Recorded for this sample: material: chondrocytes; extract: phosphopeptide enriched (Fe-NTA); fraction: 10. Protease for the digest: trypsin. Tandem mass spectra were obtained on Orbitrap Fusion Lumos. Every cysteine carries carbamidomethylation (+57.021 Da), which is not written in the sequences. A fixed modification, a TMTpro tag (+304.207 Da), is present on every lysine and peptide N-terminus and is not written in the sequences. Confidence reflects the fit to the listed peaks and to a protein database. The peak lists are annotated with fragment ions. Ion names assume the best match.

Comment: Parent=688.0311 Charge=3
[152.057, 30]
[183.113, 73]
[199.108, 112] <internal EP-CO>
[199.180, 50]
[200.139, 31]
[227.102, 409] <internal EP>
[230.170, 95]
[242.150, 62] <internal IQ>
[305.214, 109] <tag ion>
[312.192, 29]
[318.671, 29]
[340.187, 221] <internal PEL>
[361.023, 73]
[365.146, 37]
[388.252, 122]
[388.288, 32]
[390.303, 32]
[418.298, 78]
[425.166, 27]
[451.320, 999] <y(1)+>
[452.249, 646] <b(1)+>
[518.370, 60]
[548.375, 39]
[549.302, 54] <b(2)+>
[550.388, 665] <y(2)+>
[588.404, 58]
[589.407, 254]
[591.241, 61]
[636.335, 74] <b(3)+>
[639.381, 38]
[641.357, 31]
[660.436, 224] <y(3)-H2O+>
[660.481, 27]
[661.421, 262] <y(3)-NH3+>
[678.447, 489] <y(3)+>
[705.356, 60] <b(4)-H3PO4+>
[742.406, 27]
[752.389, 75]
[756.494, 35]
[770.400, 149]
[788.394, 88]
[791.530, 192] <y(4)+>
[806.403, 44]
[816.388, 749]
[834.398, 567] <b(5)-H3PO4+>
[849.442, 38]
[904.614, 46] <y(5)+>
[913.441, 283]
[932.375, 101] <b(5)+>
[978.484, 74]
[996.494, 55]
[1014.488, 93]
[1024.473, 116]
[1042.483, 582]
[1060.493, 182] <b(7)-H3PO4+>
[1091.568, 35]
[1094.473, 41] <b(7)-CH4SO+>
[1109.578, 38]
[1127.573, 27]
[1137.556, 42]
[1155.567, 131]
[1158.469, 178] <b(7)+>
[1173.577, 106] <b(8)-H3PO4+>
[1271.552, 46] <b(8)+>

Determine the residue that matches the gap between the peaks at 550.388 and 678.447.
The gap amounts to 128.059; the matching residue is glutamine (Q) at residue mass 128.059.

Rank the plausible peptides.
M[+15.9949]PSS[+79.9663]EPELIQVK (very strong, 99%)

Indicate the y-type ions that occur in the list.
y1, y2, y3, y4 and y5.

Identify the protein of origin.
Neutral amino acid transporter B(0) (Slc1a5, P51912), residues 503 to 514.

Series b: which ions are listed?
b1, b2, b3, b5, b7 and b8.